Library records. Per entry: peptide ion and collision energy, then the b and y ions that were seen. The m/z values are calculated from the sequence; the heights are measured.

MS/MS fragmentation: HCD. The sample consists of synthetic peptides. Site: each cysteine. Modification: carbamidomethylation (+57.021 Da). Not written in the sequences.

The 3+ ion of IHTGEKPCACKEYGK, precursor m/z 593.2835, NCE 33
[1426.645,0.020] [y12] [1240.581,0.020] [y10] [1112.486,0.410] [y9] [1015.434,0.050] [y8] [855.403,0.060] [y7]
[832.880,0.050] [y14(2+)] [784.366,0.070] [y6] [764.350,0.970] [y13(2+)] [713.826,0.250] [y12(2+)] [706.326,0.030] [b12(2+)]
[685.316,0.030] [y11(2+)] [666.357,0.010] [b6] [624.335,0.040] [y5] [620.794,0.150] [y10(2+)] [556.747,0.200] [y9(2+)]
[538.262,0.020] [b5] [496.240,0.050] [y4] [367.198,0.210] [y3] [352.198,0.120] [b3] [251.150,1.000] [b2]
[204.134,0.200] [y2] [147.113,0.120] [y1]

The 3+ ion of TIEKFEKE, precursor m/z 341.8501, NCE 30
[809.404,0.333] [y6] [680.361,0.536] [y5] [552.266,0.812] [y4] [461.748,0.188] [y7(2+)] [405.206,0.725] [y6(2+)]
[340.684,0.246] [y5(2+)] [276.155,1.000] [y2] [215.139,0.594] [b2] [203.103,0.087] [y3(2+)] [148.060,0.652] [y1]

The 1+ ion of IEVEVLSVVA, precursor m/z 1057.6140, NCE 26
[968.566,0.183] [b9] [869.498,0.281] [b8] [770.429,0.415] [b7] [683.397,0.512] [b6] [570.313,1.000] [b5]
[471.245,0.524] [b4] [342.202,0.366] [b3] [243.134,0.134] [b2]

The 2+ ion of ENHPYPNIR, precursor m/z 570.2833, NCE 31
[896.474,0.020] [y7] [759.415,1.000] [y6] [662.362,0.070] [y5] [505.762,0.020] [y8(2+)] [499.299,0.130] [y4]
[448.741,0.200] [y7(2+)] [381.152,0.220] [b3] [380.211,0.040] [y6(2+)] [175.119,0.030] [y1]

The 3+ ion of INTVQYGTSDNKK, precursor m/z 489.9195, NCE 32
[1139.569,0.110] [y10] [1040.501,0.390] [y9] [912.442,0.910] [y8] [749.379,1.000] [y7] [692.357,0.360] [y6]
[677.833,0.440] [y12(2+)] [661.323,0.060] [b12(2+)] [620.812,0.350] [y11(2+)] [591.310,0.470] [y5] [570.288,0.290] [y10(2+)]
[556.309,0.100] [b5] [520.754,0.310] [y9(2+)] [504.278,0.150] [y4] [456.725,0.150] [y8(2+)] [428.250,0.080] [b4]
[389.251,0.330] [y3] [375.193,0.130] [y7(2+)] [346.682,0.090] [y6(2+)] [329.182,0.460] [b3] [296.158,0.080] [y5(2+)]
[275.208,0.100] [y2] [228.134,0.800] [b2] [195.129,0.020] [y3(2+)] [147.113,0.140] [y1]

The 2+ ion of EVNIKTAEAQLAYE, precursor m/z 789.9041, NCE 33
[1268.684,0.050] [b12] [1197.647,0.030] [b11] [1123.563,0.020] [y10] [1084.563,0.330] [b10] [956.505,0.150] [b9]
[885.468,0.080] [b8] [756.425,0.050] [b7] [725.383,0.040] [y13(2+)] [685.388,0.060] [b6] [599.327,0.070] [b11(2+)]
[584.340,0.030] [b5] [542.785,0.180] [b10(2+)] [495.245,0.030] [y4] [478.756,0.070] [b9(2+)] [456.245,0.120] [b4]
[443.237,0.020] [b8(2+)] [382.161,0.060] [y3] [343.161,0.280] [b3] [311.124,1.000] [y2] [229.118,0.150] [b2]
[148.060,0.210] [y1]